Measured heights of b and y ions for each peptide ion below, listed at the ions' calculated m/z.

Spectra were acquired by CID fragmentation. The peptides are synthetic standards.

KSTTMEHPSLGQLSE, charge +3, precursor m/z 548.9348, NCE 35
159.095 (1) b3²⁺ / 216.134 (1) b2 / 235.092 (12) y2 / 275.139 (1) b5²⁺ / 317.182 (1) b3
348.177 (2) y3 / 408.189 (1) b7²⁺ / 418.230 (1) b4 / 476.235 (21) y4 / 484.246 (4) y9²⁺
500.232 (39) b9²⁺ / 533.257 (5) y5 / 549.270 (1) b5 / 556.774 (1) b10²⁺ / 585.285 (2) b11²⁺
614.287 (1) y11²⁺ / 646.341 (1) y6 / 649.314 (21) b12²⁺ / 664.811 (1) y12²⁺ / 678.313 (2) b6
705.856 (82) b13²⁺ / 715.335 (1) y13²⁺ / 733.373 (2) y7 / 749.372 (100) b14²⁺ / 758.851 (8) y14²⁺
815.372 (2) b7 / 830.425 (1) y8 / 912.424 (1) b8 / 967.484 (1) y9 / 999.456 (1) b9
1096.527 (1) y10 / 1112.541 (1) b10 / 1169.562 (1) b11

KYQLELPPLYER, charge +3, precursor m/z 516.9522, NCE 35
175.119 (10) y1 / 234.116 (1) y3²⁺ / 267.158 (1) b4²⁺ / 292.166 (1) b2 / 304.162 (1) y2
331.679 (4) b5²⁺ / 339.184 (2) y5²⁺ / 387.711 (100) y6²⁺ / 388.221 (59) b6²⁺ / 420.224 (1) b3
436.747 (20) b7²⁺ / 444.253 (10) y7²⁺ / 467.225 (7) y3 / 485.274 (5) b8²⁺ / 508.774 (3) y8²⁺
533.308 (2) b4 / 541.816 (5) b9²⁺ / 580.309 (3) y4 / 623.348 (1) b10²⁺ / 629.346 (1) y10²⁺
662.351 (15) b5 / 677.362 (29) y5 / 687.869 (1) b11²⁺ / 710.877 (1) y11²⁺ / 774.414 (20) y6
775.435 (77) b6 / 872.488 (1) b7 / 887.499 (1) y7 / 1016.541 (1) y8 / 1082.625 (1) b9

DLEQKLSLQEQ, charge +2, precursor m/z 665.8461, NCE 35
229.118 (12) b2 / 276.119 (30) y2 / 358.161 (19) b3 / 364.203 (1) b6²⁺ / 404.178 (43) y3
423.240 (1) y7²⁺ / 464.261 (2) b8²⁺ / 486.219 (26) b4 / 487.269 (10) y8²⁺ / 517.262 (52) y4
528.290 (8) b9²⁺ / 551.791 (43) y9²⁺ / 592.812 (35) b10²⁺ / 604.294 (78) y5 / 614.314 (53) b5
717.378 (46) y6 / 727.398 (92) b6 / 814.430 (69) b7 / 845.473 (35) y7 / 927.515 (89) b8
973.531 (33) y8 / 1055.573 (100) b9 / 1102.574 (11) y9 / 1184.616 (54) b10

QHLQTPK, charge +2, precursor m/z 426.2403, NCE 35
147.113 (8) y1 / 237.140 (1) y4²⁺ / 244.166 (34) y2 / 254.137 (4) b4²⁺ / 266.125 (20) b2
293.682 (2) y5²⁺ / 304.661 (6) b5²⁺ / 345.213 (50) y3 / 353.188 (7) b6²⁺ / 362.211 (55) y6²⁺
379.209 (18) b3 / 473.272 (40) y4 / 507.267 (5) b4 / 586.356 (100) y5 / 608.315 (25) b5
705.368 (13) b6 / 723.415 (4) y6

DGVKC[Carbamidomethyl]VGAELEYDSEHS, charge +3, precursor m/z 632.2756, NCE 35
230.095 (1) y4²⁺ / 243.109 (7) y2 / 272.124 (3) b3 / 330.163 (1) b6²⁺ / 358.673 (4) b7²⁺
369.140 (3) y6²⁺ / 372.151 (6) y3 / 394.192 (2) b8²⁺ / 400.219 (2) b4 / 433.662 (5) y7²⁺
458.713 (39) b9²⁺ / 459.183 (39) y4 / 490.204 (17) y8²⁺ / 515.255 (33) b10²⁺ / 554.725 (10) y9²⁺
574.210 (49) y5 / 579.777 (100) b11²⁺ / 590.244 (7) y10²⁺ / 618.754 (17) y11²⁺ / 659.318 (8) b6
661.308 (23) b12²⁺ / 668.289 (4) y12²⁺ / 716.340 (14) b7 / 718.822 (19) b13²⁺ / 737.274 (64) y6
748.304 (5) y13²⁺ / 762.338 (14) b14²⁺ / 787.377 (11) b8 / 812.351 (10) y14²⁺ / 861.886 (4) y15²⁺
866.316 (35) y7 / 890.396 (3) y16²⁺ / 895.388 (36) b16²⁺ / 916.419 (25) b9 / 979.400 (8) y8
1029.503 (8) b10 / 1108.443 (2) y9 / 1158.546 (2) b11 / 1179.480 (1) y10 / 1236.501 (1) y11

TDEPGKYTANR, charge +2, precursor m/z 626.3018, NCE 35
175.119 (1) y1 / 217.082 (6) b2 / 289.162 (1) y2 / 314.650 (1) b6²⁺ / 346.124 (5) b3
360.199 (3) y3 / 376.706 (3) y6²⁺ / 405.217 (4) y7²⁺ / 443.177 (1) b4 / 453.743 (100) y8²⁺
461.247 (15) y4 / 482.225 (1) b9²⁺ / 518.265 (38) y9²⁺ / 539.246 (1) b10²⁺ / 575.778 (6) y10²⁺
752.405 (5) y6 / 791.357 (3) b7 / 809.426 (10) y7 / 892.405 (1) b8 / 906.479 (42) y8
963.442 (1) b9 / 1035.522 (2) y9 / 1077.485 (1) b10

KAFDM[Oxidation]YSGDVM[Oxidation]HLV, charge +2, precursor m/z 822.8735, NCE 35
231.170 (1) y2 / 347.208 (1) b3 / 368.229 (5) y3 / 430.186 (1) b7²⁺ / 437.210 (1) y8²⁺
462.235 (14) b4 / 515.265 (3) y4 / 516.211 (1) b9²⁺ / 565.745 (2) b10²⁺ / 592.260 (1) y10²⁺
609.270 (2) b5 / 614.333 (8) y5 / 639.263 (4) b11²⁺ / 707.792 (37) b12²⁺ / 723.307 (10) y12²⁺
729.360 (4) y6 / 758.826 (16) y13²⁺ / 764.334 (100) b13²⁺ / 772.333 (8) b6 / 786.381 (9) y7
859.365 (3) b7 / 873.413 (5) y8 / 916.387 (1) b8 / 1031.414 (15) b9 / 1036.477 (4) y9
1130.482 (7) b10 / 1183.512 (16) y10 / 1277.518 (13) b11 / 1298.539 (2) y11 / 1414.577 (1) b12
1445.608 (2) y12 / 1516.645 (2) y13 / 1527.661 (1) b13

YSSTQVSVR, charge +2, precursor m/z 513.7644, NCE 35
175.119 (8) y1 / 251.103 (34) b2 / 274.187 (8) y2 / 294.677 (3) y5²⁺ / 338.135 (1) b3
345.201 (1) y6²⁺ / 361.219 (53) y3 / 388.717 (8) y7²⁺ / 432.233 (2) y8²⁺ / 439.182 (4) b4
460.288 (44) y4 / 567.241 (12) b5 / 588.346 (28) y5 / 666.309 (13) b6 / 689.394 (21) y6
753.341 (2) b7 / 776.426 (100) y7 / 852.410 (2) b8 / 863.458 (16) y8

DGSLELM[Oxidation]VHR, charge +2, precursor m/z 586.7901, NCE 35
173.056 (3) b2 / 175.119 (9) y1 / 260.088 (20) b3 / 312.178 (34) y2 / 336.187 (3) y5²⁺
373.172 (5) b4 / 400.708 (5) y6²⁺ / 411.246 (35) y3 / 457.250 (43) y7²⁺ / 500.766 (23) y8²⁺
502.214 (20) b5 / 529.277 (100) y9²⁺ / 558.282 (49) y4 / 615.298 (9) b6 / 671.366 (86) y5
762.334 (8) b7 / 800.408 (73) y6 / 861.402 (9) b8 / 913.492 (15) y7 / 998.461 (24) b9
1000.524 (2) y8 / 1057.546 (1) y9

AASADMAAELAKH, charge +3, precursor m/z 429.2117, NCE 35
142.589 (1) y2²⁺ / 143.081 (7) b2 / 156.077 (2) y1 / 230.114 (1) b3 / 234.650 (1) y4²⁺
284.172 (1) y2 / 299.171 (1) y5²⁺ / 301.151 (1) b4 / 334.690 (1) y6²⁺ / 355.209 (1) y3
370.208 (7) y7²⁺ / 416.178 (1) b5 / 435.729 (1) y8²⁺ / 468.293 (1) y4 / 493.242 (7) y9²⁺
528.761 (11) y10²⁺ / 547.218 (1) b6 / 565.779 (1) b12²⁺ / 572.277 (100) y11²⁺ / 597.336 (1) y5
607.795 (10) y12²⁺ / 618.255 (1) b7 / 668.373 (1) y6 / 689.292 (1) b8 / 739.410 (1) y7
985.477 (1) y9 / 1002.456 (1) b11

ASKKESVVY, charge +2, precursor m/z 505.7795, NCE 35
159.076 (12) b2 / 182.081 (37) y1 / 208.137 (1) b4²⁺ / 272.658 (1) b5²⁺ / 281.150 (48) y2
287.171 (4) b3 / 316.174 (2) b6²⁺ / 362.697 (1) y6²⁺ / 365.708 (11) b7²⁺ / 380.218 (13) y3
415.243 (100) b8²⁺ / 415.266 (100) b4 / 426.745 (25) y7²⁺ / 467.250 (2) y4 / 470.261 (24) y8²⁺
544.309 (14) b5 / 596.293 (2) y5 / 631.341 (7) b6 / 724.388 (18) y6 / 730.409 (74) b7
829.478 (45) b8 / 852.483 (7) y7 / 939.515 (1) y8

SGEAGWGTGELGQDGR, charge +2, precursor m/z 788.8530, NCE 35
232.140 (5) y2 / 274.103 (2) b3 / 345.140 (3) b4 / 347.167 (13) y3 / 402.162 (6) b5
416.201 (1) y8²⁺ / 475.226 (4) y4 / 495.236 (1) y10²⁺ / 532.247 (35) y5 / 588.241 (27) b6
588.276 (27) y11²⁺ / 616.786 (8) y12²⁺ / 645.263 (30) b7 / 645.331 (30) y6 / 652.305 (16) y13²⁺
716.826 (3) y14²⁺ / 745.337 (2) y15²⁺ / 746.310 (8) b8 / 774.374 (8) y7 / 803.332 (1) b9
831.396 (38) y8 / 932.374 (33) b10 / 932.443 (33) y9 / 989.465 (100) y10 / 1045.458 (15) b11
1102.480 (3) b12 / 1175.544 (22) y11 / 1230.539 (14) b13 / 1232.565 (20) y12 / 1303.603 (2) y13
1345.566 (10) b14 / 1402.587 (1) b15 / 1489.667 (1) y15